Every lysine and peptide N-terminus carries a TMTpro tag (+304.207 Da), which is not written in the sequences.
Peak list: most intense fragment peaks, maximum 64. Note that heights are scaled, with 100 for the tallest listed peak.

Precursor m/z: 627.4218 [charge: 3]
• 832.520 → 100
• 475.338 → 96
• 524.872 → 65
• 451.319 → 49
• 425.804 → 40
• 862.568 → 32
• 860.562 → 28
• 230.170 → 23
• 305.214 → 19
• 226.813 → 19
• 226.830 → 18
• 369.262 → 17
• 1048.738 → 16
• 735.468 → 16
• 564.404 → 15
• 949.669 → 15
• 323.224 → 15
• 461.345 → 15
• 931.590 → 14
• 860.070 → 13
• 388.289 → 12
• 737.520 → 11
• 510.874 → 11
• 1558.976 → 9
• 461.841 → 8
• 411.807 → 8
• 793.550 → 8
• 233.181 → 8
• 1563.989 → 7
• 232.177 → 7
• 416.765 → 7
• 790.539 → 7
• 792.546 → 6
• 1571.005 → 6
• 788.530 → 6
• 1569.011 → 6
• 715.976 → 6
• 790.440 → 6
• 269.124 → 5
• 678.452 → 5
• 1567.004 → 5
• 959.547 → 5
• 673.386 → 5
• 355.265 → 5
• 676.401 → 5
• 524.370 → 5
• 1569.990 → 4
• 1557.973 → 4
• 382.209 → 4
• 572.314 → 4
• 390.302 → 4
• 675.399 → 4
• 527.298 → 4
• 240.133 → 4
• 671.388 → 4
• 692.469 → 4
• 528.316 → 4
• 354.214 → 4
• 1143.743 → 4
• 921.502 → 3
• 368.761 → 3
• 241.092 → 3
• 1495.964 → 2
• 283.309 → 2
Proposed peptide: KLVVPGNLK [secure]
Monoisotopic mass: 1879.2440 Da | Precursor error: -0.2 ppm | Share of listed intensity explained: 57% | Bond coverage: 8 of 8 | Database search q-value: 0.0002 | From protein: Elongation factor G-binding protein C-terminal treble-clef zinc-finger domain-containing protein (Bd3676, Q6MH80) | Protein positions: 34-42 | Observed mass: 1879.244 Da
Fragment matches:
• 832.520 → 100 (y5)
• 475.338 → 96 (b3^2)
• 524.872 → 65 (b4^2)
• 451.319 → 49 (y1)
• 425.804 → 40 (b2^2)
• 862.568 → 32 (?)
• 860.562 → 28 (?)
• 230.170 → 23 (?)
• 305.214 → 19 (cleaved tag)
• 226.813 → 19 (?)
• 226.830 → 18 (?)
• 369.262 → 17 (b1^2)
• 1048.738 → 16 (b4)
• 735.468 → 16 (y4)
• 564.404 → 15 (y2)
• 949.669 → 15 (b3)
• 323.224 → 15 (?)
• 461.345 → 15 (?)
• 931.590 → 14 (y6)
• 860.070 → 13 (?)
• 388.289 → 12 (?)
• 737.520 → 11 (b1)
• 510.874 → 11 (?)
• 1558.976 → 9 (?)
• 461.841 → 8 (?)
• 411.807 → 8 (?)
• 793.550 → 8 (?)
• 233.181 → 8 (?)
• 1563.989 → 7 (?)
• 232.177 → 7 (?)
• 416.765 → 7 (y5^2)
• 790.539 → 7 (?)
• 792.546 → 6 (?)
• 1571.005 → 6 (?)
• 788.530 → 6 (?)
• 1569.011 → 6 (?)
• 715.976 → 6 (?)
• 790.440 → 6 (?)
• 269.124 → 5 (PGN internal)
• 678.452 → 5 (y3)
• 1567.004 → 5 (?)
• 959.547 → 5 (?)
• 673.386 → 5 (?)
• 355.265 → 5 (?)
• 676.401 → 5 (?)
• 524.370 → 5 (?)
• 1569.990 → 4 (?)
• 1557.973 → 4 (?)
• 382.209 → 4 (PGNL internal)
• 572.314 → 4 (?)
• 390.302 → 4 (?)
• 675.399 → 4 (?)
• 527.298 → 4 (?)
• 240.133 → 4 (?)
• 671.388 → 4 (?)
• 692.469 → 4 (?)
• 528.316 → 4 (?)
• 354.214 → 4 (?)
• 1143.743 → 4 (y8)
• 921.502 → 3 (?)
• 368.761 → 3 (?)
• 241.092 → 3 (?)
• 1495.964 → 2 (?)
• 283.309 → 2 (?)

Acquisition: Material from Bdellovibrio bacteriovorus HD100 was analysed. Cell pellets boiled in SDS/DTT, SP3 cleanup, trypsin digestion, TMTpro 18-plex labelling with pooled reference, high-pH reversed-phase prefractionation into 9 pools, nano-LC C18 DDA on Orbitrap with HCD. Conditions of this sample: strain: HD100 and K-12 MG1655; material: cell pellet; genotype: wild type; medium: Ca/HEPES buffer. The proteins underwent trypsin digestion. Tandem mass spectra were obtained on Orbitrap Fusion Lumos.